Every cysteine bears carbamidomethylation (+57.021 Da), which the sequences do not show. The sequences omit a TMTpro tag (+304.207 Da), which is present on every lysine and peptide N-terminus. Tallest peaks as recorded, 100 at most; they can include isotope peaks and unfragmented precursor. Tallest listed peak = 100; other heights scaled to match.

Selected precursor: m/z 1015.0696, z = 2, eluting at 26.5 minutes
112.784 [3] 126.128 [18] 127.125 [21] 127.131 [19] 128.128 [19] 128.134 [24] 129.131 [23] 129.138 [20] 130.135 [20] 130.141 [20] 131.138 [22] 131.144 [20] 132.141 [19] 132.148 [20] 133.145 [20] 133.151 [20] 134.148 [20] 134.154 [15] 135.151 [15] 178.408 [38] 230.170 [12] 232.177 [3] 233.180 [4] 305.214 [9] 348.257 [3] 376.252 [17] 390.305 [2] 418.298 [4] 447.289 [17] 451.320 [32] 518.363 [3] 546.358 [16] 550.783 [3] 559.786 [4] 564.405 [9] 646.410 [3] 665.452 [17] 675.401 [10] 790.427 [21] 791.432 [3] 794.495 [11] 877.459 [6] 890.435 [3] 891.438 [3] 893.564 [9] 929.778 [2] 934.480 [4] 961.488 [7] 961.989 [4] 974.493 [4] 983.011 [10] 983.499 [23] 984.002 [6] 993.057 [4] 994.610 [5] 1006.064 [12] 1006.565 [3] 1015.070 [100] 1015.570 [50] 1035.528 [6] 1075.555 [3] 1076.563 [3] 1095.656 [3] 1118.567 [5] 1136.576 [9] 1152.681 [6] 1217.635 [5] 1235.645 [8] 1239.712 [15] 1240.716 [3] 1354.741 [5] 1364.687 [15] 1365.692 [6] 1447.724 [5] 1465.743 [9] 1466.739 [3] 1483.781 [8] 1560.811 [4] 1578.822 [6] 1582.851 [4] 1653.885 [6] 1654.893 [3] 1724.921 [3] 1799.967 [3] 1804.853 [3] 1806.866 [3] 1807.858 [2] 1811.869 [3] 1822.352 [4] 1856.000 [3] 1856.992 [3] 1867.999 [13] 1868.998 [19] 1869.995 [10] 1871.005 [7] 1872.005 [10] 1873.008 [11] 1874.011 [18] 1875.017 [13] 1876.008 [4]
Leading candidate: AAVEDSGTTVETIK (0.99)
Mods: only the fixed ones | Molecular formula: C75[13C]14H151N17[15N]4O31 | Bond coverage: 13 of 13 | Source protein: E3 ubiquitin-protein ligase BRE1A (RNF20, Q5VTR2) | Residues: 23-36 | Order not fixed by the main ion series: none
Fragment annotation: 126.128 tag reporter; 127.125 tag reporter; 127.131 tag reporter; 128.128 tag reporter; 128.134 tag reporter; 129.131 tag reporter; 129.138 tag reporter; 130.135 tag reporter; 130.141 tag reporter; 131.138 tag reporter; 131.144 tag reporter; 132.141 tag reporter; 132.148 tag reporter; 133.145 tag reporter; 133.151 tag reporter; 134.148 tag reporter; 134.154 tag reporter; 135.151 tag reporter; 305.214 tag ion; 348.257 a1; 376.252 b1; 447.289 b2; 451.320 y1; 518.363 a3; 546.358 b3; 564.405 y2; 665.452 y3; 675.401 b4; 790.427 b5; 791.432 b5 iso1; 794.495 y4; 877.459 b6; 893.564 y5; 934.480 b7; 994.610 y6; 1006.064 p-H2O(2+); 1006.565 p-H2O(2+) iso1; 1015.070 p(2+); 1015.570 p(2+) iso1; 1035.528 b8; 1095.656 y7; 1118.567 b9-H2O; 1136.576 b9; 1152.681 y8; 1217.635 b10-H2O; 1235.645 b10; 1239.712 y9; 1240.716 y9 iso1; 1354.741 y10; 1364.687 b11; 1365.692 b11 iso1; 1447.724 b12-H2O; 1465.743 b12; 1466.739 b12 iso1; 1483.781 y11; 1560.811 b13-H2O; 1578.822 b13; 1582.851 y12; 1653.885 y13; 1654.893 y13 iso1

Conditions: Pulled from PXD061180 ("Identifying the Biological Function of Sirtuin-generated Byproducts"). The material is from Homo sapiens. The sample: strain: HCT116; material: cell lysate; extract: soluble fraction after 48-58 °C heat gradient; multiplexed treatments: water control, O-acetyl-ADP-ribose, ADP-ribose, nicotinamide, NAD, AMP (1 mM each). Digest: trypsin. Mass spectrometer Orbitrap Fusion Lumos, fragmentation HCD.